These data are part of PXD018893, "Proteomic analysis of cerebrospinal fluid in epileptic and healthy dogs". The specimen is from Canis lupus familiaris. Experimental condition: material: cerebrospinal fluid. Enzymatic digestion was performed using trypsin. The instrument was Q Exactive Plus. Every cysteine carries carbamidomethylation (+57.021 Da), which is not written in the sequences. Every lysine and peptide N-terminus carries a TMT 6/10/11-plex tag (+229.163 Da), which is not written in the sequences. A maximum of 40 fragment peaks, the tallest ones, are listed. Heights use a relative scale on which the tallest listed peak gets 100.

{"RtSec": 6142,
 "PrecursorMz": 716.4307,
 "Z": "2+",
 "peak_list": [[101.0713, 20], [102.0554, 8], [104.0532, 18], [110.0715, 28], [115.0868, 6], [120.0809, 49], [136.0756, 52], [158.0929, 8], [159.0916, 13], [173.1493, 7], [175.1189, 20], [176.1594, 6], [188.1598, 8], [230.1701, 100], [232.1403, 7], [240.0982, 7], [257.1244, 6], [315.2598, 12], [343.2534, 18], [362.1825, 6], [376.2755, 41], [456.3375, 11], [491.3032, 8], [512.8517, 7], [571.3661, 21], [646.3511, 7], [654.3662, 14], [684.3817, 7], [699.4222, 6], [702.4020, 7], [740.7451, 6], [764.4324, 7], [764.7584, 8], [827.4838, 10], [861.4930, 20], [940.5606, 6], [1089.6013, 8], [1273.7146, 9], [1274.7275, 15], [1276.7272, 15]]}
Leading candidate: LLDQQLLFGR, firm
Modified residues: only the fixed ones; Molecular formula: C63[13C]4H111N16[15N]O17; Mass error: +1.4 ppm; Neutral mass: 1430.847 Da; Cleavage: one end was not made by the enzyme; Order not fixed by the main ion series: L7-F8
Peak assignments:
230.1701	whole tag
120.0809	F immonium
571.3661	b(3)
101.0713	Q immonium
861.4930	y(7)
175.1189	y(1)
343.2534	b(1)
315.2598	a(1)
456.3375	b(2)
827.4838	b(5)
158.0929	y(1)-NH3
1089.6013	y(9)
232.1403	y(2)
940.5606	b(6)
699.4222	b(4)
362.1825	y(3)-NH3